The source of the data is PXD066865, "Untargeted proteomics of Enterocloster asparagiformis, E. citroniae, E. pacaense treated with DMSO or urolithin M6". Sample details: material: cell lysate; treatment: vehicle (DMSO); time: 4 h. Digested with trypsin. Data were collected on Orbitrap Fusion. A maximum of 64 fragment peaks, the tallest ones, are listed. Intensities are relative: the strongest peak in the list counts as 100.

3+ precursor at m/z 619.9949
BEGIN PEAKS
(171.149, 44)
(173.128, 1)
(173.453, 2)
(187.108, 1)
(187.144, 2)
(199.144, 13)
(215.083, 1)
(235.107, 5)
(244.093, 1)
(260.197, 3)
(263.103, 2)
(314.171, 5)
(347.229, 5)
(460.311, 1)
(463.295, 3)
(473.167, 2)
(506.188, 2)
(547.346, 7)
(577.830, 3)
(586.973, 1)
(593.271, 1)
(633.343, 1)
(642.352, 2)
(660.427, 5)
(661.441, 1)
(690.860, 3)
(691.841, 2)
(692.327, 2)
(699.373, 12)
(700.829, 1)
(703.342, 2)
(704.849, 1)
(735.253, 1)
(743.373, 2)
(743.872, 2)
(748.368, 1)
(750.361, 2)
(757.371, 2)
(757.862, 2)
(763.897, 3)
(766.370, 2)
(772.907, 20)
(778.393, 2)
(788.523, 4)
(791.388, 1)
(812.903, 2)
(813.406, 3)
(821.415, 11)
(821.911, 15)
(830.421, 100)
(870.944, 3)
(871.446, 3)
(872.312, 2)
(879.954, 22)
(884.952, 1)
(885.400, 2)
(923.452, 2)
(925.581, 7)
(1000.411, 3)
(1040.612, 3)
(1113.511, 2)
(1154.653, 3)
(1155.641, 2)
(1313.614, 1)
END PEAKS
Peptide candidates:
#1 VVDFNENDHKISLSIK: 99%
Monoisotopic mass: 1856.9632 Da
Mass error: -0.2 ppm
Share of listed intensity explained: 85%
Bond coverage: 14 of 15
Protein: 4-hydroxy-3-methylbut-2-enyl diphosphate reductase (ispH, C0D1C6)
Residues: 622-637
Species: [Clostridium] asparagiforme
Matched peaks: [(171.149, "a2"), (199.144, "b2"), (235.107, "internal DF-CO"), (244.093, "internal NE"), (260.197, "y2"), (263.103, "internal DF"), (314.171, "b3"), (347.229, "y3"), (460.311, "y4"), (463.295, "y8++"), (506.188, "internal DFNE"), (547.346, "y5"), (577.830, "y10++"), (586.973, "y15+++"), (633.343, "y11-H2O++"), (642.352, "y11++"), (660.427, "y6"), (690.860, "y12-NH3++"), (699.373, "y12++"), (763.897, "y13-H2O++"), (772.907, "y13++"), (788.523, "y7"), (791.388, "b14-NH3++"), (821.415, "y14-H2O++"), (821.911, "y14-NH3++"), (830.421, "y14++"), (870.944, "y15-H2O++"), (871.446, "y15-NH3++"), (879.954, "y15++"), (925.581, "y8"), (1040.612, "y9"), (1154.653, "y10")]